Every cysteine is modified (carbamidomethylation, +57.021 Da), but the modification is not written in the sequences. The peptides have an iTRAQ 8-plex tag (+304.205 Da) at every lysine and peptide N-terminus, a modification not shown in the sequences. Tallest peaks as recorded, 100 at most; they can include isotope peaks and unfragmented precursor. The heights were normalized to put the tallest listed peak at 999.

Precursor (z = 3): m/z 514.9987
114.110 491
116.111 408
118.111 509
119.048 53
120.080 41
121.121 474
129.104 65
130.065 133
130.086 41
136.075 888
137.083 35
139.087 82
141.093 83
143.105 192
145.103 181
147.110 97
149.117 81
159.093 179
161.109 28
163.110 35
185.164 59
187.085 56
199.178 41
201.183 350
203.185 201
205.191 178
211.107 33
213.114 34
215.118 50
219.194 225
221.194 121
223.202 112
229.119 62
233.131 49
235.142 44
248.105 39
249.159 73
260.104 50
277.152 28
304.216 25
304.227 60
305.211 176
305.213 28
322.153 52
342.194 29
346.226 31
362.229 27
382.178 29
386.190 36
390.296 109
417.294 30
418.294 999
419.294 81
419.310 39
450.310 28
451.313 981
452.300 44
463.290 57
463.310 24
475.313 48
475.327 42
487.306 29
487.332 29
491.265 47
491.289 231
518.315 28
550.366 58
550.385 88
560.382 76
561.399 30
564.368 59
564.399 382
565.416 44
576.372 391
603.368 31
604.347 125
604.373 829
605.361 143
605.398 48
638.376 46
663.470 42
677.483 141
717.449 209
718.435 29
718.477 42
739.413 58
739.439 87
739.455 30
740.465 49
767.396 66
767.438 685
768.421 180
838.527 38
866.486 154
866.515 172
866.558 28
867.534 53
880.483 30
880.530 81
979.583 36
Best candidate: LWYVLLK
Match probability: 0.99
PTMs: only the fixed ones
Chemical formula: C63[13C]14H123N15[15N]2O15
Error: -3.4 ppm
Bond coverage: 6 of 6
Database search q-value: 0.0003
Protein: Large ribosomal subunit protein uL29m (MRPL47, A0ABI7XWM6)
Protein positions: 103-109
Taxon: Felis catus
Measured neutral mass: 1541.974 Da
Order taken from the database: none
Marked peaks: tag reporter = 114.110, tag reporter = 116.111, tag reporter = 118.111, tag reporter = 121.121, immonium Y = 136.075, immonium W = 159.093, whole tag = 305.211, a1+ = 390.296, b1+ = 418.294, b1+ isotope = 419.294, y1+ = 451.313, y2+ = 564.399, a2+ = 576.372, b2+ = 604.373, y3+ = 677.483, a3+ = 739.439, b3+ = 767.438, b4+ = 866.515, b5+ = 979.583

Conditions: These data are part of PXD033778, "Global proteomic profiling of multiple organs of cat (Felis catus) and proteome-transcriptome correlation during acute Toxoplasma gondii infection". Organism of origin: Felis catus. Experimental condition: time: 7 days post-infection. Cleaved with trypsin. Instrument | TripleTOF 5600.